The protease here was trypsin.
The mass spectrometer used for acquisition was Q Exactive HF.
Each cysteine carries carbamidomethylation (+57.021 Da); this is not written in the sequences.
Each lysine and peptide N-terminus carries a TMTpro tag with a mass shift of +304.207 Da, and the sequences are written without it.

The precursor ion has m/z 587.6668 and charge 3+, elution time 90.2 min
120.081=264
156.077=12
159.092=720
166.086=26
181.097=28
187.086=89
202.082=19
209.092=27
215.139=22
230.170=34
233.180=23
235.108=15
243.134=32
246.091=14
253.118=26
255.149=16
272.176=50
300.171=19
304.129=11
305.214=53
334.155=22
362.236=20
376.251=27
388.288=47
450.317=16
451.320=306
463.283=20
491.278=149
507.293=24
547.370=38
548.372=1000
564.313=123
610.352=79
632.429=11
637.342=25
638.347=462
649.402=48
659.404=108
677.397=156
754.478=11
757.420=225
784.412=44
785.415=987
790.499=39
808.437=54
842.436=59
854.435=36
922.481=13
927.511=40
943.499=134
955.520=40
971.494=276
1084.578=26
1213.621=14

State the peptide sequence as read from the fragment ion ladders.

Charge 3+ and m/z 587.6668 put the neutral mass of the precursor at 1759.979 Da.

y-ion ladder, read starting at the C-terminus, from H2O plus a proton (19.018):
y1 451.320: +432.302 = K(+304.21)
y2 548.372: +97.052 = P
y4 790.499: +242.127 = perhaps E + L/I (order unknown)
Remaining mass between the last y ion and MH+: 970.49 = a gap, not read here

b fragments, read from the N-terminus, starting with one proton (1.007):
b1 362.236: +361.229 = G with the terminal +304.21
b2 491.278: +129.042 = E
b3 638.347: +147.069 = F
b4 785.415: +147.068 = F
b5 971.494: +186.079 = W
b6 1084.578: +113.084 = L/I
b7 1213.621: +129.043 = E
From the final b ion to the full peptide (MH+, water subtracted): 529.35 = perhaps K(+304.21) + P (order unknown)

We match the spectrum to GEFFWLEPK, calculated mass 1759.979 Da. Note that the steps do not separate L from I.

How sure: near certain, 99%
Peak labels: 548.372 -> y2 | 785.415 -> b4 | 159.092 -> W immonium | 638.347 -> b3 | 451.320 -> y1 | 971.494 -> b5 | 120.081 -> F immonium | 757.420 -> a4 | 491.278 -> b2 | 943.499 -> a5 | 659.404 -> y3-H2O | 610.352 -> a3 | 305.214 -> cleaved tag | 272.176 -> int(WL-CO) | 790.499 -> y4 | 243.134 -> int(LE) | 1084.578 -> b6 | 334.155 -> int(FW) | 215.139 -> int(LE-CO) | 463.283 -> a2 | 362.236 -> b1 | 300.171 -> int(WL) | 1213.621 -> b7